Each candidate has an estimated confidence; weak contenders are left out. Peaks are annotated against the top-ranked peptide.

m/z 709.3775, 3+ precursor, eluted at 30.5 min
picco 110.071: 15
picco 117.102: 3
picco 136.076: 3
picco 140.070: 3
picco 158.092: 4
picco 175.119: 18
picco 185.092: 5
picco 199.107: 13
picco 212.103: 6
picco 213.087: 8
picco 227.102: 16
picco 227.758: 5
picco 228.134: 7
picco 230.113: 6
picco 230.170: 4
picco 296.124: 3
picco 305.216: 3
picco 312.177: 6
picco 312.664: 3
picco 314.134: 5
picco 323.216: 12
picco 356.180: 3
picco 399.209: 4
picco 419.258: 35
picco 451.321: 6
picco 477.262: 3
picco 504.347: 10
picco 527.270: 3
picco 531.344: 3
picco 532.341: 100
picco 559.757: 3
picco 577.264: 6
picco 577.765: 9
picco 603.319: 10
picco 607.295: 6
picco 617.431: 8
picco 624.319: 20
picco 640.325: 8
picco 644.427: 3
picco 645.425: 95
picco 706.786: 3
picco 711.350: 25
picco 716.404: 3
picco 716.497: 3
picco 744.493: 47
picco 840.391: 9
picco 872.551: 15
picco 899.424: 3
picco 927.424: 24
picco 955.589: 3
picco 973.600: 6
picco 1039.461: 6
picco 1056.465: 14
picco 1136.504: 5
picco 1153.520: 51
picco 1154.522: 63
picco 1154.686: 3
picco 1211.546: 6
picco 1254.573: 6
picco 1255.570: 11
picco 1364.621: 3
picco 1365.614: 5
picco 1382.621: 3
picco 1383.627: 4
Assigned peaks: y1 175.119, y2 312.177, y3 399.209, y4 527.270, y5 624.319, y5 2+ 312.664, y6 711.350, y6 2+ 356.180, y7 840.391, y8 927.424, y9 1056.465, y10 1153.520, y10 2+ 577.264, y11 1254.573, y12 1382.621, b1 419.258, b2 532.341, b3 645.425, b4 744.493, b5 872.551, b6 973.600, y1-NH3 158.092, y5-NH3 607.295, y10-NH3 1136.504, y12-H2O 1364.621, y12-NH3 1365.614, b6-H2O 955.589, a2 504.347, a3 617.431, a4 716.497, internal SP 185.092, internal TP 199.107, internal QT-H2O 212.103, internal PE 227.102, internal VQ 228.134, internal QT 230.113, internal PES-H2O 296.124, internal PES 314.134, imm(H) 110.071, intact tag 305.216, y10 isotope 1154.522, y12 isotope 1383.627
Proposed peptide: [+304.2071]-NILVQTPESESPQSHR [99%]
Formula: C84[13C]7H149N25[15N]2O31
Theoretical neutral mass: 2125.1088 Da
Bond coverage: 15 of 15
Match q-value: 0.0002
Source protein: E3 ubiquitin-protein ligase TRIM9 (TRIM9, Q9C026)
Protein's organism: Homo sapiens
Order not shown by the fragments: none

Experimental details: The sample derives from Homo sapiens. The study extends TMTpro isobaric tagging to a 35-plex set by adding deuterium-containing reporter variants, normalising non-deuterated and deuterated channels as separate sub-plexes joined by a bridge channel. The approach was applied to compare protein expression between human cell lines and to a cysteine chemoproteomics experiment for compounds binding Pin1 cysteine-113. Enzyme used for proteolysis: trypsin. The fragments were produced by HCD.